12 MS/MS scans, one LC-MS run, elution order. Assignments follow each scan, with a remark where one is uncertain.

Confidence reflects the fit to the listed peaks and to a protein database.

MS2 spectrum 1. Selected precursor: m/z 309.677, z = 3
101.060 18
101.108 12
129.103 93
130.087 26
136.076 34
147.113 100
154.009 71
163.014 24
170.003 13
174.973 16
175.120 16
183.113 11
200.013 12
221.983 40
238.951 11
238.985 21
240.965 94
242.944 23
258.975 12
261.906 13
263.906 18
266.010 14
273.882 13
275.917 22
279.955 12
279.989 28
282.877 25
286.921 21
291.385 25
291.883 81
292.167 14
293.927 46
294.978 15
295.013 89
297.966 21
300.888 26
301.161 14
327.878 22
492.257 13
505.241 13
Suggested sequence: none found

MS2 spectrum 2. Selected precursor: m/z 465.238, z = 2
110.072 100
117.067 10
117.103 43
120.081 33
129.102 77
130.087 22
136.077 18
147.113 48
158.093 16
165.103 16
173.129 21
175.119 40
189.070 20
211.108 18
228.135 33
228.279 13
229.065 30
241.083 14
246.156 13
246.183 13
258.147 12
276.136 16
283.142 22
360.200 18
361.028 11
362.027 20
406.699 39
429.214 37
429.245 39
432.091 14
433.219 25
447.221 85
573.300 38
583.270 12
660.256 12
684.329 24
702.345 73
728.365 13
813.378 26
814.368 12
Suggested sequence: VQEGSPGQK
Chance of being right: 90%
Protein's organism: Bombyx mori; Residues whose order the peaks leave open: V1-Q2, G4-S5, P6-Q8
Assignments:
110.072 100 ?
117.067 10 ?
117.103 43 ?
120.081 33 ?
129.102 77 y1-H2O
130.087 22 y1-NH3
136.077 18 ?
147.113 48 y1
158.093 16 ?
165.103 16 ?
173.129 21 ?
175.119 40 ?
189.070 20 ?
211.108 18 b2-NH3
228.135 33 b2
228.279 13 ?
229.065 30 ?
241.083 14 ?
246.156 13 ?
246.183 13 ?
258.147 12 y2-NH3
276.136 16 ?
283.142 22 PGQ internal
360.200 18 ?
361.028 11 ?
362.027 20 ?
406.699 39 y8-H2O 2+
429.214 37 ?
429.245 39 y4
432.091 14 ?
433.219 25 ?
447.221 85 ?
573.300 38 y6
583.270 12 ?
660.256 12 ?
684.329 24 y7-H2O
702.345 73 y7
728.365 13 ?
813.378 26 y8-NH3
814.368 12 ?

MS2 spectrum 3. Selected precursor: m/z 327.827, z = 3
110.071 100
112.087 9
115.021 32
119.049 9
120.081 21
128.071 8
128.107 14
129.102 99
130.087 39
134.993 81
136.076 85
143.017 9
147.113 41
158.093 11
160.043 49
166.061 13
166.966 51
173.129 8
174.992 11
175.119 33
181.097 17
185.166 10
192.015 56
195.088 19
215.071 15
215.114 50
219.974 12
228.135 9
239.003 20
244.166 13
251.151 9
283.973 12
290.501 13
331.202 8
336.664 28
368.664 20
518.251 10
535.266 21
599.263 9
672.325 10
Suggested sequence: unknown

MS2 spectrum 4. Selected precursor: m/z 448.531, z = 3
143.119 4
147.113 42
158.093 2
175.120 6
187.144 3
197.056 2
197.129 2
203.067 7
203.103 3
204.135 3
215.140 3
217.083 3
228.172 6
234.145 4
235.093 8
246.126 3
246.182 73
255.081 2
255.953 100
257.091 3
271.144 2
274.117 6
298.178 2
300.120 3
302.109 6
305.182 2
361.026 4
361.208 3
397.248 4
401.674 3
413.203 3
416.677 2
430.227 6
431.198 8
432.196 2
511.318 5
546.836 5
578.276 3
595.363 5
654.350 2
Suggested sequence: not identified

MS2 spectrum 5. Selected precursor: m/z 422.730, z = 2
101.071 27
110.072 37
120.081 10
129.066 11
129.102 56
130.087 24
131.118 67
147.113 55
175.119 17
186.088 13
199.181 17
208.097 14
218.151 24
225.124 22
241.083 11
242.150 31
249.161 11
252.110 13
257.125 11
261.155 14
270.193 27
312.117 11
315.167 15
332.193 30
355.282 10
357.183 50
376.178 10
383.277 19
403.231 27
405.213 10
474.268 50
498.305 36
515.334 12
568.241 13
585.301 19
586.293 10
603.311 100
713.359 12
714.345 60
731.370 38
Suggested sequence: IQEAANAK
Chance of being right: 99%
Residues whose order the peaks leave open: none
Assignments:
101.071 27 immonium Q
110.072 37 ?
120.081 10 ?
129.066 11 ?
129.102 56 y1-H2O
130.087 24 y1-NH3
131.118 67 ?
147.113 55 y1
175.119 17 ?
186.088 13 AN internal
199.181 17 ?
208.097 14 ?
218.151 24 y2
225.124 22 b2-NH3
241.083 11 ?
242.150 31 b2
249.161 11 ?
252.110 13 ?
257.125 11 AAN internal
261.155 14 ?
270.193 27 ?
312.117 11 ?
315.167 15 y3-NH3
332.193 30 y3
355.282 10 ?
357.183 50 y7-H2O 2+
376.178 10 ?
383.277 19 ?
403.231 27 y4
405.213 10 ?
474.268 50 y5
498.305 36 ?
515.334 12 ?
568.241 13 ?
585.301 19 y6-H2O
586.293 10 ?
603.311 100 y6
713.359 12 y7-H2O
714.345 60 y7-NH3
731.370 38 y7

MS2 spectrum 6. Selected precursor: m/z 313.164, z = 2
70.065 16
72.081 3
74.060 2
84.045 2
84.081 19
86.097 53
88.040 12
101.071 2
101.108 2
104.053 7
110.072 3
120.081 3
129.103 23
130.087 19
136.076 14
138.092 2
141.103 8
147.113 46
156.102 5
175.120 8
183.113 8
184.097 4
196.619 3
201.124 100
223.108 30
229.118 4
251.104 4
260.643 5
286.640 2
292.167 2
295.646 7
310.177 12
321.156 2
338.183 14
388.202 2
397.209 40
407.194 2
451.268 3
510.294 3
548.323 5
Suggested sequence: unknown

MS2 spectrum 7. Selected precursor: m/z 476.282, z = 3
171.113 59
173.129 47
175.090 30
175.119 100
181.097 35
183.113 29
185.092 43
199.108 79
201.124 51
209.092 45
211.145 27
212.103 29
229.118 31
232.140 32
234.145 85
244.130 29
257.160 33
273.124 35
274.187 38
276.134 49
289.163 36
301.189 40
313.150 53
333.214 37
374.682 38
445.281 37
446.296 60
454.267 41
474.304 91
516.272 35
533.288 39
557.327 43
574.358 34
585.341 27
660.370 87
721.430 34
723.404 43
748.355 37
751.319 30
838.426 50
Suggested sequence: KDPIITVSQGQLK
Chance of being right: 55%
Assignments:
171.113 59 ?
173.129 47 ?
175.090 30 ?
175.119 100 ?
181.097 35 ?
183.113 29 ?
185.092 43 ?
199.108 79 ?
201.124 51 ?
209.092 45 ?
211.145 27 ?
212.103 29 ?
229.118 31 ?
232.140 32 ?
234.145 85 ?
244.130 29 b2
257.160 33 ?
273.124 35 ?
274.187 38 ?
276.134 49 ?
289.163 36 ?
301.189 40 ?
313.150 53 ?
333.214 37 ?
374.682 38 ?
445.281 37 y4
446.296 60 ?
454.267 41 b4
474.304 91 ?
516.272 35 ?
533.288 39 ?
557.327 43 ?
574.358 34 ?
585.341 27 ?
660.370 87 y6
721.430 34 ?
723.404 43 ?
748.355 37 ?
751.319 30 ?
838.426 50 ?

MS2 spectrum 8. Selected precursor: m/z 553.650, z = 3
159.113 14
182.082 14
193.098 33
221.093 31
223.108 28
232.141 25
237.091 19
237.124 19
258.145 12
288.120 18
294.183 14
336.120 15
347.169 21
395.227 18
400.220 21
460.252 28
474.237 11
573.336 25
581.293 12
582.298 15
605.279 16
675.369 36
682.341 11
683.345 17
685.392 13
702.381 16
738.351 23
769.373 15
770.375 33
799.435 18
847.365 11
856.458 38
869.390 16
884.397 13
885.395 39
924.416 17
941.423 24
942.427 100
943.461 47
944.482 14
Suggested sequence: none found

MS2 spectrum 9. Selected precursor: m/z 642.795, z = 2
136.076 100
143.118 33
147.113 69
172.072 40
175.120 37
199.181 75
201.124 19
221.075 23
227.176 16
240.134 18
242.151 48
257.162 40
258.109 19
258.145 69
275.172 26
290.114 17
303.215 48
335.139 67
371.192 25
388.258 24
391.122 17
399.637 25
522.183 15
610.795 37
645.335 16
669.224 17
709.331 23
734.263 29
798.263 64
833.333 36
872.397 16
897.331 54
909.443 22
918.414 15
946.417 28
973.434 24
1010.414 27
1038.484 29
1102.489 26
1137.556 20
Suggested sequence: unassigned

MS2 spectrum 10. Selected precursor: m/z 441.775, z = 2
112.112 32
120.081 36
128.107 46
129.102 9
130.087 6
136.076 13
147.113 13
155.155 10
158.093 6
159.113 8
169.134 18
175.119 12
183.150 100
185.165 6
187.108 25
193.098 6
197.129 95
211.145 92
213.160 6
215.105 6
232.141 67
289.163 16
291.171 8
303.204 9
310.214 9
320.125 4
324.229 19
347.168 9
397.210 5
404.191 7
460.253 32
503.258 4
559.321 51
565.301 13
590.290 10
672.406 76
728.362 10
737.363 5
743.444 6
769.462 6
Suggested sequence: PIIVDGLR
Chance of being right: 30%
Other candidates: LPSTPLVR [30%]
More than one sequence is compatible with the scan.
Assignments, assuming the first:
112.112 32 ?
120.081 36 ?
128.107 46 ?
129.102 9 ?
130.087 6 ?
136.076 13 ?
147.113 13 ?
155.155 10 ?
158.093 6 y1-NH3
159.113 8 ?
169.134 18 ?
175.119 12 y1
183.150 100 a2
185.165 6 IV-CO internal
187.108 25 VD-CO internal
193.098 6 ?
197.129 95 ?
211.145 92 b2
213.160 6 IV internal
215.105 6 VD internal
232.141 67 ?
289.163 16 ?
291.171 8 ?
303.204 9 ?
310.214 9 ?
320.125 4 ?
324.229 19 b3
347.168 9 ?
397.210 5 ?
404.191 7 ?
460.253 32 y4
503.258 4 ?
559.321 51 y5
565.301 13 ?
590.290 10 ?
672.406 76 y6
728.362 10 ?
737.363 5 ?
743.444 6 ?
769.462 6 ?

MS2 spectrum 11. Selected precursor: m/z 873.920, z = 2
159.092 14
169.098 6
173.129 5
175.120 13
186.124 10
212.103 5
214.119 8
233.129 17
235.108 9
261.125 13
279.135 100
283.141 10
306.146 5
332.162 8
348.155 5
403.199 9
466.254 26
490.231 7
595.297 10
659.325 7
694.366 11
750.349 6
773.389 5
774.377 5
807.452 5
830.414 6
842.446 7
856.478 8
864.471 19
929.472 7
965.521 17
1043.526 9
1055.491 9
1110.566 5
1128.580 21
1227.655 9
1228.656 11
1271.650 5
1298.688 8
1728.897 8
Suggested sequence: unidentified

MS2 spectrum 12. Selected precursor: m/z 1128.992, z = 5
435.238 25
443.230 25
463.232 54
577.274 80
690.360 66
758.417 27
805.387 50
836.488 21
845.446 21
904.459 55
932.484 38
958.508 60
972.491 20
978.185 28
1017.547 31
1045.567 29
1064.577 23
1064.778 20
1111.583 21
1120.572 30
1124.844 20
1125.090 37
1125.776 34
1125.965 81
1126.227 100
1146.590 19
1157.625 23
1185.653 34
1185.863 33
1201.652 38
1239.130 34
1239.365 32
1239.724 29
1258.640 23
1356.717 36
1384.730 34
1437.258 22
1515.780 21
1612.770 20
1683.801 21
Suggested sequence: none found

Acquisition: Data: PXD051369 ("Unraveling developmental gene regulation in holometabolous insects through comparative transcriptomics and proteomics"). The sample was obtained from Bombyx mori. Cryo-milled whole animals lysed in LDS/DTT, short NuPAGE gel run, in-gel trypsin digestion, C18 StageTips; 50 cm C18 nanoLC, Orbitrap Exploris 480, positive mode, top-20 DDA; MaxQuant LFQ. Recorded for this sample: material: whole animal; time: pupa, day 3 post-pupation; stage: pupa. Proteins were proteolysed with trypsin. The instrument was Orbitrap Exploris 480, and the fragmentation method was HCD.